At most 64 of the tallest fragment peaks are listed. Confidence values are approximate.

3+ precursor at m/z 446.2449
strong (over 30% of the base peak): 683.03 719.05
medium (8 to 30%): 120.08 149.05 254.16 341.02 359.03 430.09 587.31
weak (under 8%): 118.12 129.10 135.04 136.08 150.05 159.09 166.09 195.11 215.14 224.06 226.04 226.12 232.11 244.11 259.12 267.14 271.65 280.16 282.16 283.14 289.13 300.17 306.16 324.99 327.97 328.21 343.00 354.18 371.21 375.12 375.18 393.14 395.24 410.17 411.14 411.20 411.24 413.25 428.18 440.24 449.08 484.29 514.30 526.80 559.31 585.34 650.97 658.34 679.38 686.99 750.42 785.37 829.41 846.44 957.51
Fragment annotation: 166.09 = y1 +F, 267.14 = y2 +T, 679.38 = y6, 750.42 = y7 +A, 254.16 = b2 +RP, 440.24 = b3 +W, 587.31 = b4 +F, 658.34 = b5 +A, 829.41 = b7 +GN, 957.51 = b8 +K, 526.80 = b9-H2O++, 559.31 = a4, 120.08 = immonium F, 159.09 = immonium W
Candidate: RPWFAGNKITF [very strong, 99%]
Mass error: +3.0 ppm; Matched intensity: 20%; Bonds covered: 8 of 10; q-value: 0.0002; From protein: Glutathione S-transferase Mu 1 (GSTM1, P09488); Residues: 145-155; Species: Homo sapiens; Order not shown by the fragments: R1-P2, G6-N7

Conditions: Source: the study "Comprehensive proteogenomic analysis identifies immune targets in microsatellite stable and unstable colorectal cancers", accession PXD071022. Taxonomy: Homo sapiens. Recorded for this sample: material: primary tumor tissue (large intestine); clinical group: mucinous adenocarcinoma; extract: HLA class I peptides (W6/32 immunoprecipitation). Proteolytic digestion was not part of the sample preparation. Run on Orbitrap Ascend.